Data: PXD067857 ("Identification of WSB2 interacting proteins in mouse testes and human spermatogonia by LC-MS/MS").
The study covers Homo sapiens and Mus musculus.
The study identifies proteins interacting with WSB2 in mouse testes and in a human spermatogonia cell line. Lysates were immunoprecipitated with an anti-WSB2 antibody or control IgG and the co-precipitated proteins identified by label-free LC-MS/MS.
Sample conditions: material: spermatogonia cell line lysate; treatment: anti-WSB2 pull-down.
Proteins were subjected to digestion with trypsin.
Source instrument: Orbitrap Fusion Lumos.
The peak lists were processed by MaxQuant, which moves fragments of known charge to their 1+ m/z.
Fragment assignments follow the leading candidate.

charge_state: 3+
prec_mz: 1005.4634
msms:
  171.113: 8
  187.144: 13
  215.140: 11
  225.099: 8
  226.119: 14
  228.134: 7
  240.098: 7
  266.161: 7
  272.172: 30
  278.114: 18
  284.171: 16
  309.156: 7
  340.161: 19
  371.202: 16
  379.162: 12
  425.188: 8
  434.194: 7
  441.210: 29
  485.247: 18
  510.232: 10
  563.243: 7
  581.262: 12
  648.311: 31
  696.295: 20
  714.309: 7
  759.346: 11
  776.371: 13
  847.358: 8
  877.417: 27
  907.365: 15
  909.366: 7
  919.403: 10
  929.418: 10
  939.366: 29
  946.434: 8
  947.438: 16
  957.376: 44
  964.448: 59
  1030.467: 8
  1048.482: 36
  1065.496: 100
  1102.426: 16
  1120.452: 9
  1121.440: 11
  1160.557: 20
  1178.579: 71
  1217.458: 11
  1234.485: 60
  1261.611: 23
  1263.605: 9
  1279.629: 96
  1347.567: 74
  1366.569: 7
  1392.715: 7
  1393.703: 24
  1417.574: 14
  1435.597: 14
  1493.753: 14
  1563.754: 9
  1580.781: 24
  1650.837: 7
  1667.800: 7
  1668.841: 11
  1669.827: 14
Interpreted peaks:
y2 +HK 284.171
y3 +S 371.202
y4 +N 485.247
y5 +Y 648.311
y6 +Q 776.371
y7 +T 877.417
y8 +S 964.448
y9 +T 1065.496
y10 +L 1178.579
y11 +T 1279.629
y12 +L 1392.715
y13 +T 1493.753
y14 +S 1580.781
b4 441.210
b7 +SAD 714.309
b9 +C(+57.02)T(-18.01) 957.376
b10 +Y 1120.452
b11 +N 1234.485
b12 +L 1347.567
y2-H2O 266.161
y6-NH3 759.346
y8-H2O 946.434
y9-NH3 1048.482
y10-H2O 1160.557
y11-H2O 1261.611
y14-NH3 1563.754
b3-H2O 309.156
b5-H2O 510.232
b6-H2O 581.262
b7-H2O 696.295
b9-H2O 939.366
b10-H2O 1102.426
b11-NH3 1217.458
b13-NH3 1417.574
a2 171.113
internal TL-CO 187.144
internal TL 215.140
internal SH 225.099
internal PQ 226.119
internal NL 228.134
internal YN 278.114
internal PQN 340.161
Top hit: TPQNSADC(+57.02)T(-18.01)YNLSSTLTLTSTQYNSHK - 55% or TPQNSAD(-18.01)C(+57.02)TYNLSSTLTLTSTQYNSHK - 20% or TPQNS(-18.01)ADC(+57.02)TYNLSSTLTLTSTQYNSHK - 10%